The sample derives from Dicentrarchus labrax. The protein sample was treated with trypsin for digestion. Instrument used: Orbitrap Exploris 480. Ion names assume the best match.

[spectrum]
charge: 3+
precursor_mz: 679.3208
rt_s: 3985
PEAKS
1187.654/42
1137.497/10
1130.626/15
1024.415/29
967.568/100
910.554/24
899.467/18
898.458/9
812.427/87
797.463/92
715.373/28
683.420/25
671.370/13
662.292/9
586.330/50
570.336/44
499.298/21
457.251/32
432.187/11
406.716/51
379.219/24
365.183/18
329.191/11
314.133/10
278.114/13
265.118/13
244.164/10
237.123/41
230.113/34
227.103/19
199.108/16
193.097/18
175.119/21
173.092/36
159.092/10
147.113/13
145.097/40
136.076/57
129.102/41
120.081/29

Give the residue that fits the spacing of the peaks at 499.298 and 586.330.
That is a gap of 87.032, so it matches serine (S) (residue mass 87.032).

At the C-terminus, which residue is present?
Arginine, i.e. R.

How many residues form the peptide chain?
Residue count: 17.

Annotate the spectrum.
175.119,y1
499.298,y4
586.330,y5
715.373,y6
812.427,y7
406.716,y7^2+
265.118,b2
1024.415,b8
1137.497,b9
237.123,a2
314.133,int SPE
120.081,immonium F
136.076,immonium Y
159.092,immonium W

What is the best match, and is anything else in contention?
TYFSHWSDLSPESPQVR 99%

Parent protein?
Globin domain-containing protein (LOC127357144, A0A8P4KR17), residues 56 to 72.

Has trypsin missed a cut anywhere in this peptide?
No.

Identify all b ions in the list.
b2, b8 and b9.

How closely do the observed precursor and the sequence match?
The theoretical m/z is 679.3218, which gives an error of -1.5 ppm.